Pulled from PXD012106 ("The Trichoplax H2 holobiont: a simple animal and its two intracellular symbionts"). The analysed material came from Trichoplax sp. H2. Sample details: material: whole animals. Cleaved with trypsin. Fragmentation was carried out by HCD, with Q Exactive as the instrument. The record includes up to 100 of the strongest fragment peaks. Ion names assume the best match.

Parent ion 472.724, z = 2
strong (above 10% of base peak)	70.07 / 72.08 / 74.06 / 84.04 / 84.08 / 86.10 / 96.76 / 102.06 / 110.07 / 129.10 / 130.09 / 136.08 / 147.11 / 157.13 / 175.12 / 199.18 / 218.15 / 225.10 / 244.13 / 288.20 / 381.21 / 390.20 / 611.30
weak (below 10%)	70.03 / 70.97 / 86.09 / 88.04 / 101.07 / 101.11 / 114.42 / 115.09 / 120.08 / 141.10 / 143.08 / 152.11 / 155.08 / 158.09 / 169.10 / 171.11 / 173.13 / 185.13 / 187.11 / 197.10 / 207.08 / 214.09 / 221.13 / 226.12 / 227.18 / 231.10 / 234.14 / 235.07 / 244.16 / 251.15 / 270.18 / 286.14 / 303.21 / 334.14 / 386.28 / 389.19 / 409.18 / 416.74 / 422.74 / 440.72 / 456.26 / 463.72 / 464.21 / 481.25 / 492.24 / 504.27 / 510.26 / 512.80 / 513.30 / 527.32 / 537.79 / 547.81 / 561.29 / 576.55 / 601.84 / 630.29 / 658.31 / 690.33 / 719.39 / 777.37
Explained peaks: 72.08 imm(V), 74.06 imm(T), 84.04 imm(E-H2O), 84.08 imm(K-NH3), 101.11 imm(K), 102.06 imm(E), 129.10 y1-H2O, 130.09 y1-NH3, 136.08 imm(Y), 147.11 y1, 207.08 a2, 218.15 y2, 235.07 b2, 334.14 b3, 381.21 y3, 390.20 y7-H2O²⁺, 440.72 parent-CH4SO²⁺, 463.72 parent-H2O²⁺, 464.21 parent-NH3²⁺, 492.24 y4-H2O, 510.26 y4, 611.30 y5
Rank 1: M[+15.9949]SVTEYAK
Certainty: firm, 99%
Not ruled out: none close
Mods: oxidation on M1
Elemental formula: C40H65N9O15S
Calculated mass: 943.4321 Da
Intensity explained: 55%
Bond coverage: 6 of 7
From protein: glutamate carboxypeptidase II (TRIADDRAFT_64334, B3SAI0)
Residues: 522-529
Neutral mass: 943.433 Da
Order not fixed by the main ion series: M1-S2